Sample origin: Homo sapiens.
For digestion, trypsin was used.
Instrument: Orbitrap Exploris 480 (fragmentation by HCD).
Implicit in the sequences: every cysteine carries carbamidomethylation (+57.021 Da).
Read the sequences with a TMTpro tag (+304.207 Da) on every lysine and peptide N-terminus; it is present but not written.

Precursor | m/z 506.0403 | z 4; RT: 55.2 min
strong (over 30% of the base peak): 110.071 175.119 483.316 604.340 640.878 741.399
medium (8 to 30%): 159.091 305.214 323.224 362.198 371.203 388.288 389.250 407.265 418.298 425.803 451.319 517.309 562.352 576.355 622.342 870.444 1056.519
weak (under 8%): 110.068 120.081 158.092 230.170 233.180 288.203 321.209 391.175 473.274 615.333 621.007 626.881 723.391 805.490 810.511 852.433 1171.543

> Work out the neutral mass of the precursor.
Neutral mass = 4 × (m/z − 1.00728) = 2020.132 Da.

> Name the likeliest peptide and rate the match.
LKDWEHSQTLR
Estimated probability: 99%

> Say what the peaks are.
175.119 y(1), 288.203 y(2), 389.250 y(3), 517.309 y(4), 604.340 y(5), 741.399 y(6), 371.203 y(6) 2+, 870.444 y(7), 1056.519 y(8), 1171.543 y(9), 418.298 b(1), 425.803 b(2) 2+, 483.316 b(3) 2+, 576.355 b(4) 2+, 640.878 b(5) 2+, 473.274 b(6) 3+, 158.092 y(1)-NH3, 723.391 y(6)-H2O, 362.198 y(6)-H2O 2+, 852.433 y(7)-H2O, 110.071 immonium H, 159.091 immonium W, 305.214 whole tag

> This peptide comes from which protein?
Macrophage scavenger receptor types I and II (MSR1, P21757), residues 256 to 266.